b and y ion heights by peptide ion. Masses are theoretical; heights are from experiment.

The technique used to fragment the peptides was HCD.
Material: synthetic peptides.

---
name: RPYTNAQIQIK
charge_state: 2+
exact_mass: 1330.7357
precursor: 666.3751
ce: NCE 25
mz_array: [147.113, 260.197, 352.180, 388.255, 416.209, 472.751, 501.340, 536.780, 593.322, 703.352, 831.411, 944.495, 1072.553, 1175.642, 1185.637]
intensity_array: [43, 56, 6, 20, 27, 40, 7, 56, 26, 5, 59, 68, 100, 18, 55]
label: ["y1", "y2", "b6^2", "y3", "b7^2", "b8^2", "y4", "b9^2", "b10^2", "b6", "b7", "b8", "b9", "y10", "b10"]

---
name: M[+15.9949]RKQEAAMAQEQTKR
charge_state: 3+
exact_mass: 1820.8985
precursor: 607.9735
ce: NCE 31
mz_array: [175.119, 266.664, 280.652, 303.214, 304.144, 331.185, 345.174, 380.692, 395.214, 404.262, 416.211, 430.733, 481.731, 496.253, 517.250, 531.772, 532.320, 560.297, 567.290, 581.279, 631.812, 645.800, 661.363, 689.340, 695.841, 709.829, 759.888, 760.377, 789.421, 824.401, 831.414, 860.458, 962.455, 991.499, 1033.492, 1062.536, 1133.573]
intensity_array: [28, 4, 3, 8, 6, 9, 13, 32, 21, 20, 55, 38, 52, 38, 33, 13, 43, 7, 14, 40, 4, 14, 81, 14, 3, 6, 6, 22, 91, 11, 25, 100, 15, 48, 10, 22, 3]
label: ["y1", "y4^2", "b4^2", "y2", "b2", "y5^2", "b5^2", "b6^2", "y6^2", "y3", "b7^2", "y7^2", "b8^2", "y8^2", "b9^2", "y9^2", "y4", "b4", "y10^2", "b10^2", "y11^2", "b11^2", "y5", "b5", "y12^2", "b12^2", "y13^2", "b6", "y6", "b14^2", "b7", "y7", "b8", "y8", "b9", "y9", "y10"]

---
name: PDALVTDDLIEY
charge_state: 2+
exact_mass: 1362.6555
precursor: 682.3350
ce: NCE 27
mz_array: [182.081, 213.087, 284.124, 311.124, 397.208, 424.208, 496.277, 597.324, 712.351, 827.378, 868.393, 940.462, 1053.546, 1182.589]
intensity_array: [100, 4, 17, 38, 33, 8, 45, 12, 12, 39, 4, 68, 28, 17]
label: ["y1", "b2", "b3", "y2", "b4", "y3", "b5", "b6", "b7", "b8", "y7", "b9", "b10", "b11"]

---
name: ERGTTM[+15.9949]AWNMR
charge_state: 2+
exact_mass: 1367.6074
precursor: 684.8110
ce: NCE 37
mz_array: [175.119, 286.151, 306.159, 606.282, 620.290, 677.319, 763.340, 1083.471]
intensity_array: [100, 25, 20, 20, 31, 47, 17, 12]
label: ["y1", "b2", "y2", "y4", "y10^2", "y5", "b7", "y9"]

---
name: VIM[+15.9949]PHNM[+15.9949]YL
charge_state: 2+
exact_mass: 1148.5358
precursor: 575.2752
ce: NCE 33
mz_array: [132.102, 213.160, 295.165, 354.679, 360.195, 428.196, 525.741, 556.244, 594.307, 693.302, 708.350, 790.355, 855.385, 937.391, 1018.448, 1050.475]
intensity_array: [25, 99, 33, 10, 43, 16, 6, 14, 5, 86, 16, 100, 40, 47, 9, 11]
label: ["y1", "b2", "y2", "b6^2", "b3", "b7^2", "y8^2", "y4", "b5", "y5", "b6", "y6", "b7", "y7", "b8", "y8"]

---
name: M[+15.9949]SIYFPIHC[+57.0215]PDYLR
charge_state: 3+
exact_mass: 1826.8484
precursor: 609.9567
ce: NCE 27
mz_array: [175.119, 235.075, 348.159, 451.266, 480.721, 511.222, 537.263, 585.790, 659.324, 663.346, 740.856, 797.398, 823.377, 840.914, 960.436, 1170.572]
intensity_array: [7, 37, 30, 12, 29, 2, 3, 100, 59, 34, 75, 31, 24, 19, 20, 19]
label: ["y1", "b2", "b3", "y3", "y7^2", "b4", "y8^2", "y9^2", "y10^2", "y5", "y11^2", "y12^2", "y6", "y13^2", "y7", "y9"]

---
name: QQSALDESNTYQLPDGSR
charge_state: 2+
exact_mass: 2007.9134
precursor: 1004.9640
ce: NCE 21
mz_array: [175.119, 257.124, 262.151, 319.172, 344.156, 415.194, 434.199, 528.278, 531.252, 643.305, 644.336, 772.395, 797.871, 859.379, 876.905, 935.458, 940.935, 973.422, 1036.506, 1074.470, 1150.549, 1237.581, 1365.592, 1366.623, 1478.676, 1481.650, 1665.771, 1690.755, 1752.803]
intensity_array: [4, 12, 1, 10, 2, 4, 2, 7, 100, 5, 31, 19, 2, 3, 1, 12, 2, 3, 8, 4, 6, 17, 6, 14, 15, 17, 2, 2, 8]
label: ["y1", "b2", "y2", "y3", "b3", "b4", "y4", "b5", "y5", "b6", "y6", "y7", "y14^2", "b8", "y16^2", "y8", "y17^2", "b9", "y9", "b10", "y10", "y11", "b12", "y12", "b13", "y13", "y15", "b15", "y16"]

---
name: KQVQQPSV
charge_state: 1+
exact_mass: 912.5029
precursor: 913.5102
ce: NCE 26
mz_array: [205.118, 302.171, 356.229, 430.230, 484.288, 558.288, 612.346, 657.357, 709.399, 785.415, 796.431]
intensity_array: [3, 14, 5, 9, 11, 5, 100, 5, 7, 4, 9]
label: ["y2", "y3", "b3", "y4", "b4", "y5", "b5", "y6", "b6", "y7", "b7"]

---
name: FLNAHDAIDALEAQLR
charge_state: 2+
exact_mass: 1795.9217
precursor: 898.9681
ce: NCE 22
mz_array: [175.119, 261.160, 288.203, 375.203, 416.262, 446.240, 487.299, 583.299, 616.341, 676.352, 698.326, 711.870, 729.425, 768.892, 800.462, 825.434, 882.447, 915.489, 997.474, 1028.573, 1068.511, 1099.611, 1181.595, 1214.638, 1310.638, 1351.696, 1422.734, 1509.733, 1622.817]
intensity_array: [20, 7, 13, 29, 16, 26, 38, 65, 41, 61, 54, 32, 17, 93, 80, 12, 80, 100, 49, 37, 14, 53, 23, 80, 21, 49, 9, 9, 9]
label: ["y1", "b2", "y2", "b3", "y3", "b4", "y4", "b5", "y5", "y12^2", "b6", "y13^2", "y6", "y14^2", "y7", "y15^2", "b8", "y8", "b9", "y9", "b10", "y10", "b11", "y11", "b12", "y12", "y13", "b14", "b15"]

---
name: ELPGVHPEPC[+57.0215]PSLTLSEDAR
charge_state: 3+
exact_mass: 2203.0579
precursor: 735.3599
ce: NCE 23
mz_array: [175.119, 243.134, 246.156, 396.198, 490.226, 544.783, 577.258, 650.803, 673.324, 690.342, 707.345, 757.869, 786.372, 791.389, 814.411, 859.431, 904.473, 932.947, 981.473, 991.505, 1088.558, 1116.514]
intensity_array: [2, 18, 11, 3, 15, 38, 55, 9, 13, 34, 13, 8, 3, 60, 8, 4, 14, 3, 100, 5, 24, 10]
label: ["y1", "b2", "y2", "y7^2", "y4", "y10^2", "y5", "b12^2", "y12^2", "y6", "b13^2", "b14^2", "y14^2", "y7", "b15^2", "b8", "y8", "y17^2", "y18^2", "y9", "y10", "b10"]

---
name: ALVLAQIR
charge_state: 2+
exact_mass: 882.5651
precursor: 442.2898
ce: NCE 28
mz_array: [175.119, 185.128, 244.153, 284.197, 288.203, 300.695, 350.229, 397.281, 406.771, 416.262, 468.318, 487.299, 600.383, 699.451, 812.535]
intensity_array: [5, 60, 1, 28, 3, 3, 7, 2, 1, 12, 1, 75, 100, 70, 1]
label: ["y1", "b2", "y4^2", "b3", "y2", "y5^2", "y6^2", "b4", "y7^2", "y3", "b5", "y4", "y5", "y6", "y7"]